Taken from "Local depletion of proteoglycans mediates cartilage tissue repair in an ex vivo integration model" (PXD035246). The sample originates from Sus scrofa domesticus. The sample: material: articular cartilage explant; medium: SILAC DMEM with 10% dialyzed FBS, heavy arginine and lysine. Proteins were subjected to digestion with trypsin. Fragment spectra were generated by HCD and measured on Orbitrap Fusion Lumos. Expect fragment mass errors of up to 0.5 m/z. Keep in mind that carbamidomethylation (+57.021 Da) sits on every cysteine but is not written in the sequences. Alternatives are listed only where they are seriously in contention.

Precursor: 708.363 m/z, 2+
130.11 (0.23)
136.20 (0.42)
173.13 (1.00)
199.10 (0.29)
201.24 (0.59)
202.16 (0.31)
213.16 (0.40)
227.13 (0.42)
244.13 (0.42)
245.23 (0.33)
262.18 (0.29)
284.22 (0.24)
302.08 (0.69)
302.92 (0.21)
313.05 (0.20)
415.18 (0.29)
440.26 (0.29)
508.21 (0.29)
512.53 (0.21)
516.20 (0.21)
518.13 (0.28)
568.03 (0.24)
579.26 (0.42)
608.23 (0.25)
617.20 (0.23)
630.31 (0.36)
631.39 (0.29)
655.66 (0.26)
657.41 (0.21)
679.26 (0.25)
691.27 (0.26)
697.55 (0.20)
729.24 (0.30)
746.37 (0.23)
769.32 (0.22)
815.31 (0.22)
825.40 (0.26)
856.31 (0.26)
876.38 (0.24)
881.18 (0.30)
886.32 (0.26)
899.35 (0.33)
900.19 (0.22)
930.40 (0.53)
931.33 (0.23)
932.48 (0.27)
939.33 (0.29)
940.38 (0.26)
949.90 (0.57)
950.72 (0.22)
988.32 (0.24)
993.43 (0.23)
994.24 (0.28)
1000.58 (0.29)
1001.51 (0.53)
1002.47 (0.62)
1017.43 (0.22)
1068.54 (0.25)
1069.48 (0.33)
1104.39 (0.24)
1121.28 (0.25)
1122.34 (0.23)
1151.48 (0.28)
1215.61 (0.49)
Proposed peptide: GDELADSALEIFK[Label:13C(6)15N(2)] [leaning, 75%] or other [doubtful, 25%]
Interpreted peaks:
130.11 (0.23) (unassigned)
136.20 (0.42) (unassigned)
173.13 (1.00) (b2)
199.10 (0.29) (unassigned)
201.24 (0.59) (unassigned)
202.16 (0.31) (unassigned)
213.16 (0.40) (unassigned)
227.13 (0.42) (unassigned)
244.13 (0.42) (unassigned)
245.23 (0.33) (unassigned)
262.18 (0.29) (unassigned)
284.22 (0.24) (b3-H2O or y2-H2O)
302.08 (0.69) (b3 or y2)
302.92 (0.21) (unassigned)
313.05 (0.20) (unassigned)
415.18 (0.29) (b4 or y3)
440.26 (0.29) (unassigned)
508.21 (0.29) (unassigned)
512.53 (0.21) (unassigned)
516.20 (0.21) (unassigned)
518.13 (0.28) (unassigned)
568.03 (0.24) (unassigned)
579.26 (0.42) (unassigned)
608.23 (0.25) (unassigned)
617.20 (0.23) (unassigned)
630.31 (0.36) (unassigned)
631.39 (0.29) (unassigned)
655.66 (0.26) (unassigned)
657.41 (0.21) (y5)
679.26 (0.25) (unassigned)
691.27 (0.26) (unassigned)
697.55 (0.20) (unassigned)
729.24 (0.30) (unassigned)
746.37 (0.23) (unassigned)
769.32 (0.22) (unassigned)
815.31 (0.22) (y7)
825.40 (0.26) (unassigned)
856.31 (0.26) (unassigned)
876.38 (0.24) (unassigned)
881.18 (0.30) (unassigned)
886.32 (0.26) (unassigned)
899.35 (0.33) (unassigned)
900.19 (0.22) (unassigned)
930.40 (0.53) (y8)
931.33 (0.23) (y8 13C)
932.48 (0.27) (unassigned)
939.33 (0.29) (unassigned)
940.38 (0.26) (unassigned)
949.90 (0.57) (unassigned)
950.72 (0.22) (unassigned)
988.32 (0.24) (unassigned)
993.43 (0.23) (unassigned)
994.24 (0.28) (unassigned)
1000.58 (0.29) (unassigned)
1001.51 (0.53) (y9)
1002.47 (0.62) (unassigned)
1017.43 (0.22) (unassigned)
1068.54 (0.25) (unassigned)
1069.48 (0.33) (unassigned)
1104.39 (0.24) (unassigned)
1121.28 (0.25) (unassigned)
1122.34 (0.23) (unassigned)
1151.48 (0.28) (unassigned)
1215.61 (0.49) (unassigned)